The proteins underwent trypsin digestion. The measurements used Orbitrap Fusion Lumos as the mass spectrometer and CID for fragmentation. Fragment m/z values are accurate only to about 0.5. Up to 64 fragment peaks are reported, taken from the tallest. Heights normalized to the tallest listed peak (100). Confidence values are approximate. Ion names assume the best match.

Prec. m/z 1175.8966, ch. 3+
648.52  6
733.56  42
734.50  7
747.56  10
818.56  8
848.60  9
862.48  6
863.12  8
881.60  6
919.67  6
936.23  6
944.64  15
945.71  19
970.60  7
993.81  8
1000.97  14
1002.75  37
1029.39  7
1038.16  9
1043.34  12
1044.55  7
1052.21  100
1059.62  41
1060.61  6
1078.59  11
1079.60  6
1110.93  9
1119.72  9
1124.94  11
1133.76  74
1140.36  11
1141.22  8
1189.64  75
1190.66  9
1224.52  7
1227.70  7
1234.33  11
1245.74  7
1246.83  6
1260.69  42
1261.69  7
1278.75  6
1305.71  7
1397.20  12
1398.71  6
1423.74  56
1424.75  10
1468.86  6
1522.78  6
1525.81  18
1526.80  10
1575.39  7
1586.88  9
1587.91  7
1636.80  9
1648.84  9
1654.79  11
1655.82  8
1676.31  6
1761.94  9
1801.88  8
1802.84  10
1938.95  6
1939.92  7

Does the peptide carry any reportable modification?
Yes. To report: a TMT 6/10/11-plex tag on the N-terminus and a TMT 6/10/11-plex tag on K27.

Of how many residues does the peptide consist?
The peptide is 27 residues long.

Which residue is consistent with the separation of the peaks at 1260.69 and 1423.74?
Between the peaks lies a gap of 163.05, matching tyrosine (Y), for which the residue mass is 163.06.

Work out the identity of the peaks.
y4 = 733.56, y5 +D = 848.60, y8 +PED = 1189.64, y9 +A = 1260.69, y10 +Y = 1423.74, y11 +V = 1522.78, y12 +N = 1636.80, y20 2+ = 1234.33, b6 = 944.64, b7 +D = 1059.62, b9 +PA = 1227.70, b11 +GN = 1398.71, b13 +SY = 1648.84, b14 +L = 1761.94, b14 2+ = 881.60, b15 2+ +Q = 945.71, b16 2+ +N = 1002.75, b17 2+ +V = 1052.21, b18 2+ +Y = 1133.76, b23 2+ = 1397.20, b17-H2O 2+ = 1043.34, b18-H2O 2+ or b18-NH3 2+ = 1124.94, y4 isotope = 734.50, b7 isotope = 1060.61, y8 isotope = 1190.66, y9 isotope = 1261.69, y10 isotope = 1424.75

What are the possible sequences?
(+229.16)-AHFIMDDPAGNSYLQNVYAPEDDPEMK(+229.16) (prob. 0.99)

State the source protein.
Zinc finger protein ZPR1 (ZPR1, O75312), residues 401 to 427.

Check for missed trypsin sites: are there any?
Zero.